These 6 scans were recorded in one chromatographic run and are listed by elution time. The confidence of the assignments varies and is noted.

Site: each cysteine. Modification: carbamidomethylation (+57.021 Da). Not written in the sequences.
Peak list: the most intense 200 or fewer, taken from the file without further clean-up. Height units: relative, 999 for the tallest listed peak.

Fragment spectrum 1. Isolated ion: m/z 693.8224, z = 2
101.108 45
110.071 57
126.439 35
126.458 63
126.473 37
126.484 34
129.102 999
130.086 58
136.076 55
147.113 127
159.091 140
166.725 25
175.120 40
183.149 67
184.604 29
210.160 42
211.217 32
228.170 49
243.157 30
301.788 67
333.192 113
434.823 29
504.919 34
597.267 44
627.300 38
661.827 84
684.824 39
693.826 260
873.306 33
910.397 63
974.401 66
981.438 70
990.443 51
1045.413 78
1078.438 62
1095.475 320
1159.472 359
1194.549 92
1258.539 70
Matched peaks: {"147.11": "y(1)", "333.19": "y(2)", "597.27": "y(4)", "974.40": "y(7)", "1159.47": "y(9)", "1258.54": "y(10)", "228.17": "b(2)", "129.10": "y(1)-18", "130.09": "y(1)-17", "910.40": "y(7)-64", "981.44": "y(8)-64", "1095.48": "y(9)-64", "1194.55": "y(10)-64", "210.16": "b(2)-18", "101.11": "a(1)", "661.83": "precursor-64^2", "684.82": "precursor-18^2", "693.83": "precursor^2", "159.09": "immonium W"}
Peptide: KVNATM(+15.99)ETM(+31.99)WK
Assignment confidence: probable
Also possible: none
Monoisotopic mass: 1385.6319 Da
Precursor mass error: -1.2 ppm
Bonds covered: 6 of 10

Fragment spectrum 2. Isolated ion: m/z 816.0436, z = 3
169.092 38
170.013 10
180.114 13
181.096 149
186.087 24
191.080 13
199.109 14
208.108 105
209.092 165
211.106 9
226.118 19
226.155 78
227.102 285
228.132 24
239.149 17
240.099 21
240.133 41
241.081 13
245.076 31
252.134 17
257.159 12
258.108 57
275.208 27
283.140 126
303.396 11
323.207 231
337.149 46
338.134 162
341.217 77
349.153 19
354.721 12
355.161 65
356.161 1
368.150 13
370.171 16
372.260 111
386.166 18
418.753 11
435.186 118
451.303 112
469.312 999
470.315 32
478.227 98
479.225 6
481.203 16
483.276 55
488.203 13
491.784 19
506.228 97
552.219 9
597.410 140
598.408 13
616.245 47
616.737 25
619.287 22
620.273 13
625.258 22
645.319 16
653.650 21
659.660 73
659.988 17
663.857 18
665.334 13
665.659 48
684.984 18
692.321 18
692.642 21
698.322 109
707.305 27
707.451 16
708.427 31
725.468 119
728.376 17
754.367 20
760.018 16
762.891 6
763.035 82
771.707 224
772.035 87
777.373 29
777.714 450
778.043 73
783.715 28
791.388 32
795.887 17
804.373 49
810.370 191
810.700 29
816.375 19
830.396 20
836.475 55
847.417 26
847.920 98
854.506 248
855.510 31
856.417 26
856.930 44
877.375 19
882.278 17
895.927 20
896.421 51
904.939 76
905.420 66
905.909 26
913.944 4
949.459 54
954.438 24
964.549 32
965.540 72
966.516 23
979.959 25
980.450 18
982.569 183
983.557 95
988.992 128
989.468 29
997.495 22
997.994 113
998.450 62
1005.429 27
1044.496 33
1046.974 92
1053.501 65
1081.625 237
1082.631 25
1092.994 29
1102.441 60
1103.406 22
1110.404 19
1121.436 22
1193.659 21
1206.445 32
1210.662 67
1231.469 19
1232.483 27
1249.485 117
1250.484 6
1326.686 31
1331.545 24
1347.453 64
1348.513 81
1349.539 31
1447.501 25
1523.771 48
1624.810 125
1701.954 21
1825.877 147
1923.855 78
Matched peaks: {"275.21": "y(2)", "372.26": "y(3)", "469.31": "y(4)", "597.41": "y(5)", "725.47": "y(6)", "854.51": "y(7)", "982.57": "y(8)", "491.78": "y(8)^2", "1081.63": "y(9)", "1210.66": "y(10)", "905.42": "y(15)^2", "1923.86": "y(16)", "226.12": "b(2)", "355.16": "b(3)", "1121.44": "b(10)", "451.30": "y(4)-18", "708.43": "y(6)-17", "354.72": "y(6)-17^2", "418.75": "y(7)-18^2", "964.55": "y(8)-18", "965.54": "y(8)-17", "483.28": "y(8)-17^2", "1193.66": "y(10)-17", "1523.77": "y(13)-98", "1624.81": "y(14)-98", "856.42": "y(15)-98^2", "896.42": "y(15)-18^2", "1825.88": "y(16)-98", "997.50": "y(18)-98^2", "208.11": "b(2)-18", "209.09": "b(2)-17", "337.15": "b(3)-18", "338.13": "b(3)-17", "435.19": "b(4)-17", "506.23": "b(5)-17", "619.29": "b(6)-18", "620.27": "b(6)-17", "707.31": "b(7)-17", "1103.41": "b(10)-18", "1347.45": "b(12)-18", "1447.50": "b(13)-17", "810.37": "precursor-17^3", "186.09": "int. AN", "199.11": "int. PE-28", "226.16": "int. KP", "227.10": "int. PE", "228.13": "int. VQ", "240.10": "int. QE-18", "245.08": "int. ED", "257.16": "int. QK", "258.11": "int. QE", "283.14": "int. PAN", "323.21": "int. KPP", "370.17": "int. PANS", "386.17": "int. QEQ", "356.16": "b(3) 13C", "470.32": "y(4) 13C", "598.41": "y(5) 13C", "810.70": "precursor-17^3 13C", "855.51": "y(7) 13C", "1082.63": "y(9) 13C"}
Peptide: QPEPANSTS(+79.97)EDEVQEQKPPKK
Assignment confidence: likely
Also possible: QPEPANST(+79.97)SEDEVQEQKPPKK - unlikely; QPEPANS(+79.97)TSEDEVQEQKPPKK - unlikely

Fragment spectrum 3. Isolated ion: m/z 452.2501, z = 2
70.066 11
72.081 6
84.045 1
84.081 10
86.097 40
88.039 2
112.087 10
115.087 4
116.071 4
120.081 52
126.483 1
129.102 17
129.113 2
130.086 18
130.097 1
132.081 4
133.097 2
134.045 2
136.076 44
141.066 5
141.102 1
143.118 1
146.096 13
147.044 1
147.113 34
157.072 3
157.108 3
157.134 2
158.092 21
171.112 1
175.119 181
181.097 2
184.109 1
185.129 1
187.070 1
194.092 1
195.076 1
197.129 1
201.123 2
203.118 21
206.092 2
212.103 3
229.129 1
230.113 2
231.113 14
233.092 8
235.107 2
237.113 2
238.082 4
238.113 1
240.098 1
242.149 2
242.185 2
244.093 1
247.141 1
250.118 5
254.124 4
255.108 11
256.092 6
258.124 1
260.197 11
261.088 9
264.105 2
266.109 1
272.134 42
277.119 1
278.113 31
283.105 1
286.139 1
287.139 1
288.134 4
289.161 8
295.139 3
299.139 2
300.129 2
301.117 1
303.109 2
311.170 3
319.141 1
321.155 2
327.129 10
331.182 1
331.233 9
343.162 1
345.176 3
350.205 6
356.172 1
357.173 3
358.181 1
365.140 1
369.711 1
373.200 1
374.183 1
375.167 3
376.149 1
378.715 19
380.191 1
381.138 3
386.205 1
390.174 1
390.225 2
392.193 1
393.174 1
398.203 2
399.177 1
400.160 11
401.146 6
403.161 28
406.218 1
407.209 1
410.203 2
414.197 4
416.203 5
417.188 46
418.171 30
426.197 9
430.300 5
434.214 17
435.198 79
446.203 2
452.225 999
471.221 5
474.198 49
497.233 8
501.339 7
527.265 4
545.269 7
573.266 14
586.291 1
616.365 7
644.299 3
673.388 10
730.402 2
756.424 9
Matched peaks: {"147.11": "y(1)", "260.20": "y(2)", "331.23": "y(3)", "430.30": "y(4)", "501.34": "y(5)", "616.37": "y(6)", "673.39": "y(7)", "730.40": "y(8)", "231.11": "b(2)", "288.13": "b(3)", "403.16": "b(4)", "474.20": "b(5)", "573.27": "b(6)", "644.30": "b(7)", "129.10": "y(1)-18", "130.09": "y(1)-17", "242.19": "y(2)-18", "146.10": "a(1)", "203.12": "a(2)", "375.17": "a(4)", "446.20": "a(5)", "545.27": "a(6)", "242.15": "int. AVA", "244.09": "int. GDA", "286.14": "int. DAV", "343.16": "int. GDAV", "72.08": "immonium V", "84.08": "immonium K-17", "86.10": "immonium L/I", "88.04": "immonium D", "120.08": "immonium F"}
Peptide: (+26.02)-FGGDAVAIK
Assignment confidence: likely
Also possible: none

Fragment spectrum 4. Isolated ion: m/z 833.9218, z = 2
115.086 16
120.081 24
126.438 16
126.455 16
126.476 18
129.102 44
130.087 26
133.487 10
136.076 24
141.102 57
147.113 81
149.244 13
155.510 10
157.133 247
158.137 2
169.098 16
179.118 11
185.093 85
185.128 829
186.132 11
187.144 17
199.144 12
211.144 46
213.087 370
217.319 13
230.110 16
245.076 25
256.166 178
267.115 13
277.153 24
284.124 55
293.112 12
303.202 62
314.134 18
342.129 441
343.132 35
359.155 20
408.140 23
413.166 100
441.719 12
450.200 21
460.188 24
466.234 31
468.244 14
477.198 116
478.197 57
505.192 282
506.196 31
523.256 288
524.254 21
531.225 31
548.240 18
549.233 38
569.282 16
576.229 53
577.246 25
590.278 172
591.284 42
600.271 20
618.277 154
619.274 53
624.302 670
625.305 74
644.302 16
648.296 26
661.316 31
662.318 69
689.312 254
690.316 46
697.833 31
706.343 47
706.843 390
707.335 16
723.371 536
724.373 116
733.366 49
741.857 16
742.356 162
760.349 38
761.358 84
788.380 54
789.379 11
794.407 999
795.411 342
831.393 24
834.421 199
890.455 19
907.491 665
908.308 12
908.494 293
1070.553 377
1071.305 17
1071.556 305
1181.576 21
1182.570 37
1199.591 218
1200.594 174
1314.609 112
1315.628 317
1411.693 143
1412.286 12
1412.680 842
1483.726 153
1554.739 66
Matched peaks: {"147.11": "y(1)", "303.20": "y(3)", "466.23": "y(4)", "523.26": "y(5)", "624.30": "y(6)", "723.37": "y(7)", "794.41": "y(8)", "907.49": "y(9)", "1070.55": "y(10)", "1199.59": "y(11)", "1314.61": "y(12)", "1411.69": "y(13)", "706.34": "y(13)^2", "741.86": "y(14)^2", "185.13": "b(2)", "256.17": "b(3)", "468.24": "b(5)", "760.35": "b(7)", "129.10": "y(1)-18", "130.09": "y(1)-17", "890.46": "y(9)-17", "1181.58": "y(11)-18", "1182.57": "y(11)-17", "697.83": "y(13)-17^2", "157.13": "a(2)", "141.10": "int. AP-28", "169.10": "int. AP", "185.09": "int. PD-28", "213.09": "int. PD", "245.08": "int. DE", "277.15": "int. YL", "284.12": "int. APD", "293.11": "int. EY", "342.13": "int. PDE", "408.14": "int. DEY", "413.17": "int. APDE", "505.19": "int. PDEY", "618.28": "int. PDEYL", "689.31": "int. PDEYLA", "136.08": "immonium Y", "158.14": "a(2) 13C", "186.13": "b(2) 13C", "343.13": "int. PDE 13C", "506.20": "int. PDEY 13C", "625.31": "y(6) 13C", "690.32": "int. PDEYLA 13C", "724.37": "y(7) 13C", "795.41": "y(8) 13C", "908.49": "y(9) 13C", "1071.56": "y(10) 13C", "1200.59": "y(11) 13C"}
Peptide: IAAPDEYLAVTGM(+31.99)GVK
Assignment confidence: probable
Also possible: none
Monoisotopic mass: 1665.8284 Da
Precursor mass error: +0.4 ppm
Bonds covered: 13 of 15

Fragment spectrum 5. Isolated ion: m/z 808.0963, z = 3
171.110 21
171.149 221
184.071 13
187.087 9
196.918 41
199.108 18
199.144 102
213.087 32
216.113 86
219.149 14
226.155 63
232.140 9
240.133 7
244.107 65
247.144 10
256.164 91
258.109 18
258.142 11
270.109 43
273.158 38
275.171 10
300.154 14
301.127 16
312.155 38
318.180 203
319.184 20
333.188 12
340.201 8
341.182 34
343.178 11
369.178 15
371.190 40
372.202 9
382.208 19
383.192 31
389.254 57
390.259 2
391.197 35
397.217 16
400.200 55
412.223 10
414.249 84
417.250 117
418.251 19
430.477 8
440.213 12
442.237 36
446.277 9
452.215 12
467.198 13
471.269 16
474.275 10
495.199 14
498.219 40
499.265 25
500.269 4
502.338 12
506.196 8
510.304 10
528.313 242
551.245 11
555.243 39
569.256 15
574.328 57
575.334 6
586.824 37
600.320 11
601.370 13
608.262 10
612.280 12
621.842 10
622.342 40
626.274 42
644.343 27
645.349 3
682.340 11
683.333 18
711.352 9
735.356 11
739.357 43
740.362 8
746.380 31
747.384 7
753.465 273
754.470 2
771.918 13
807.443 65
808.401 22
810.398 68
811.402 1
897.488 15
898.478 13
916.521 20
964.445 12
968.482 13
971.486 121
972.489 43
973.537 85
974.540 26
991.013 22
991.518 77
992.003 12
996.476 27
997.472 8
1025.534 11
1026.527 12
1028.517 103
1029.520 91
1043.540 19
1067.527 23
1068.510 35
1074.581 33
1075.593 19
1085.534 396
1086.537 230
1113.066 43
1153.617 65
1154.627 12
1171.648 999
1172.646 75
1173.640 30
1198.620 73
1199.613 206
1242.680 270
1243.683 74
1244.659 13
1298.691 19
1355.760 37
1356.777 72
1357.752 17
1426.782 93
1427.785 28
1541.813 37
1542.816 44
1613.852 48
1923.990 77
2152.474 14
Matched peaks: {"275.17": "y(2)", "528.31": "y(5)", "753.47": "y(7)", "916.52": "y(8)", "973.54": "y(9)", "1074.58": "y(10)", "1171.65": "y(11)", "1242.68": "y(12)", "621.84": "y(12)^2", "1355.76": "y(13)", "1426.78": "y(14)", "1541.81": "y(15)", "1923.99": "y(19)", "991.01": "y(20)^2", "199.14": "b(2)", "256.16": "b(3)", "442.24": "b(4)", "499.27": "b(5)", "711.35": "b(7)", "810.40": "b(8)", "996.48": "b(10)", "1067.53": "b(11)", "258.14": "y(2)-17", "1153.62": "y(11)-18", "171.15": "a(2)", "414.25": "a(4)", "471.27": "a(5)", "968.48": "a(10)", "171.11": "int. VA", "199.11": "int. PT", "213.09": "int. PD", "216.11": "int. GW-28", "226.16": "int. PK", "244.11": "int. GW", "258.11": "int. ADA", "270.11": "int. GPD", "300.15": "int. DAL", "301.13": "int. GWG", "312.16": "int. PDV", "343.18": "int. VGW", "369.18": "int. GPDV", "371.19": "int. ADAL", "382.21": "int. PGVQ", "383.19": "int. PDVA", "498.22": "int. PDVAD", "569.26": "int. PDVADA", "500.27": "b(5) 13C", "754.47": "y(7) 13C", "811.40": "b(8) 13C", "974.54": "y(9) 13C", "997.47": "b(10) 13C", "1075.59": "y(10) 13C", "1154.63": "y(11)-18 13C", "1172.65": "y(11) 13C", "1173.64": "y(11) 13C2", "1243.68": "y(12) 13C", "1427.79": "y(14) 13C", "1542.82": "y(15) 13C"}
Peptide: VVGWGPDVADALAPTGYPKPGVQK
Assignment confidence: likely
Also possible: none

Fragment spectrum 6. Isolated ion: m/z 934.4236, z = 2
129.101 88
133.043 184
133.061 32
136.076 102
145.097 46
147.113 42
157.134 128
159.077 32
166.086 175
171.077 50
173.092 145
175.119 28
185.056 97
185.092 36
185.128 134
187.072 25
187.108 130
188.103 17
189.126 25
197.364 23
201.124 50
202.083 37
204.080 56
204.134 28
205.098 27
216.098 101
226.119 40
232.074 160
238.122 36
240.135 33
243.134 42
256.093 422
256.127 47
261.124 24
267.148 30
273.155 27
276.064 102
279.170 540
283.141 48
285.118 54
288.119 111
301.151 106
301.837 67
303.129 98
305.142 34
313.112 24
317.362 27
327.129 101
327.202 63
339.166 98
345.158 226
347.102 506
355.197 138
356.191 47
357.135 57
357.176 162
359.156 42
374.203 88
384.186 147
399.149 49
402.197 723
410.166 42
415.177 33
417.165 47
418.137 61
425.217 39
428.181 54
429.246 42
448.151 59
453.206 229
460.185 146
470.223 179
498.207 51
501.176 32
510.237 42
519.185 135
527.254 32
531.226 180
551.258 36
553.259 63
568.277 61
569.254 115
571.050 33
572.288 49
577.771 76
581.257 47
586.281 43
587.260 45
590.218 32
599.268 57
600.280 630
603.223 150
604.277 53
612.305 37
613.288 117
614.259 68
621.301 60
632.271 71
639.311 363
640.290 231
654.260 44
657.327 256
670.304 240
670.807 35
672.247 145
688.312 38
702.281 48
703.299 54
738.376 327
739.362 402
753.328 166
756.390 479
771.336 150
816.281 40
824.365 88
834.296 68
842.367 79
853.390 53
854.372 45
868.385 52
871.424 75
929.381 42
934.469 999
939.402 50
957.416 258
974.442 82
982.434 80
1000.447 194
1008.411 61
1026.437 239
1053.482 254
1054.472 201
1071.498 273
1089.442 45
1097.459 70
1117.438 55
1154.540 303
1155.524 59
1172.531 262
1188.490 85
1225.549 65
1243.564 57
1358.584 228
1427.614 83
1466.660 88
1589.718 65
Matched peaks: {"166.09": "y(1)", "279.17": "y(2)", "510.24": "y(4)", "868.39": "y(8)", "1466.66": "y(14)", "187.11": "b(2)", "301.15": "b(3)", "402.20": "b(4)", "586.28": "b(6)", "657.33": "b(7)", "756.39": "b(8)", "871.42": "b(9)", "1000.45": "b(10)", "1071.50": "b(11)", "1172.53": "b(12)", "1243.56": "b(13)", "283.14": "b(3)-18", "384.19": "b(4)-18", "568.28": "b(6)-18", "569.25": "b(6)-17", "639.31": "b(7)-18", "640.29": "b(7)-17", "738.38": "b(8)-18", "739.36": "b(8)-17", "982.43": "b(10)-18", "1053.48": "b(11)-18", "1054.47": "b(11)-17", "1154.54": "b(12)-18", "1155.52": "b(12)-17", "1225.55": "b(13)-18", "273.16": "a(3)", "374.20": "a(4)", "145.10": "int. AT-28", "157.13": "int. AL-28", "159.08": "int. SA", "173.09": "int. AT", "185.09": "int. PS", "185.13": "int. AL", "187.07": "int. AD", "188.10": "int. NT-28", "202.08": "int. SN", "204.08": "int. CA-28", "216.10": "int. NT", "232.07": "int. CA", "256.13": "int. PSA", "276.06": "int. DC", "285.12": "int. SNT-18", "288.12": "int. TAD", "303.13": "int. SNT", "345.16": "int. CAL", "347.10": "int. ADC", "355.20": "int. PSAV", "357.18": "int. TPSA", "359.16": "int. ATAD", "417.17": "int. DEAT", "418.14": "int. ADCA", "448.15": "int. TADC", "460.19": "int. DCAL", "470.22": "int. PSAVD", "599.27": "int. PSAVDE", "133.04": "immonium C(cam)"}
Peptide: VSNTPSAVDEATADCALF
Assignment confidence: confident
Also possible: none
Monoisotopic mass: 1866.8306 Da
Precursor mass error: +1.1 ppm
Bonds covered: 14 of 17
Termini: one end was not made by the enzyme

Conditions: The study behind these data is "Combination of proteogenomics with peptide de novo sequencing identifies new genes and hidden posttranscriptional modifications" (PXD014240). Origin (species): Sordaria macrospora. Mycelium ground in liquid nitrogen, buffer extraction, ethanol precipitation, trypsin or GluC digestion; fractionated peptides on Ultimate 3000 nanoLC with Q Exactive HF, or unfractionated on Orbitrap Fusion Lumos for label-free quantification and PRM; PEAKS searches. The sample was digested using trypsin.